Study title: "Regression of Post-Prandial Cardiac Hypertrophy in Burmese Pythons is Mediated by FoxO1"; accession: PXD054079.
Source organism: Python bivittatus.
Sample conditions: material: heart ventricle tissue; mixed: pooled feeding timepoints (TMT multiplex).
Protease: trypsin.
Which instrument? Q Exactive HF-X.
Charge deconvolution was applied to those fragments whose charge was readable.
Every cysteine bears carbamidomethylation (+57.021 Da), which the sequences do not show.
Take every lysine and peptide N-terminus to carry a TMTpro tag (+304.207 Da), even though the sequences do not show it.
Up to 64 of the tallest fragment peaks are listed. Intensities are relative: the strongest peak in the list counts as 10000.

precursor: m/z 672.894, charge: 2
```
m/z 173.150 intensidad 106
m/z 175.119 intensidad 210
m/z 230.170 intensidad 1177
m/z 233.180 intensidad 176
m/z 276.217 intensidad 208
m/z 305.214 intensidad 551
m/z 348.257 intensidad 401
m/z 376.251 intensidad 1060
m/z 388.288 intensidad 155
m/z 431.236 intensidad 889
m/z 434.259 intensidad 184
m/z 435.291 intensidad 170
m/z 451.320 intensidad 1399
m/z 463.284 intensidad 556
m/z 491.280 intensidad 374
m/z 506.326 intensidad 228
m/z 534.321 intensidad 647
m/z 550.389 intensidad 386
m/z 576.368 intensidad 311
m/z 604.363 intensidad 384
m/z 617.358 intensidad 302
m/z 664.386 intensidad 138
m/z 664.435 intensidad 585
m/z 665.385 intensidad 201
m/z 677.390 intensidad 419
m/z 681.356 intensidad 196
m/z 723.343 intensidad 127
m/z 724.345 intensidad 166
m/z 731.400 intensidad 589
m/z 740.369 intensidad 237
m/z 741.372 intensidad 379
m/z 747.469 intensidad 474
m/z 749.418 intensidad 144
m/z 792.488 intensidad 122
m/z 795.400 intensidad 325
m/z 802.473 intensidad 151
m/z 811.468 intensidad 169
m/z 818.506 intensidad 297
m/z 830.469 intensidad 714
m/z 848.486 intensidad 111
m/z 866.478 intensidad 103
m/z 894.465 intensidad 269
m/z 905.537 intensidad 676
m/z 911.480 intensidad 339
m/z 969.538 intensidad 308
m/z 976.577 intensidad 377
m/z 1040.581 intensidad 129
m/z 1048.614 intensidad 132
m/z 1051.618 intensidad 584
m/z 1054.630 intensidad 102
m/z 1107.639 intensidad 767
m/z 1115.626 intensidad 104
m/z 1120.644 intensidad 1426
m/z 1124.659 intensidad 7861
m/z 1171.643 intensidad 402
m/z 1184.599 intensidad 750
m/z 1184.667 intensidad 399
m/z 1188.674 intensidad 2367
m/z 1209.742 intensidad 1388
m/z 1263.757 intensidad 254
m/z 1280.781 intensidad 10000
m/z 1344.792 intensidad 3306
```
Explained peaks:
451.320: y1 +K
550.389: y2 +V
664.435: y3 +N
811.468: y4 +M(ox)
969.538: y6 +SA
376.251: b1 +A
463.284: b2 +S
534.321: b3 +A
681.356: b4 +M(ox)
795.400: b5 +N
894.465: b6 +V
747.469: y4-CH4SO
818.506: y5-CH4SO
905.537: y6-CH4SO
617.358: b4-CH4SO
731.400: b5-CH4SO
830.469: b6-CH4SO
348.257: a1
435.291: a2
506.326: a3
866.478: a6
664.386: parent-NH3++
1344.792: parent
305.214: whole tag
Match: ASAM(ox)NVK (90%)
Formula: C45[13C]14H103N11[15N]4O17S | Calculated monoisotopic mass: 1343.7728 Da | Bonds covered: 6 of 6 | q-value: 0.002 | Protein's organism: Python bivittatus | Observed mass: 1343.773 Da | Order not fixed by the main ion series: none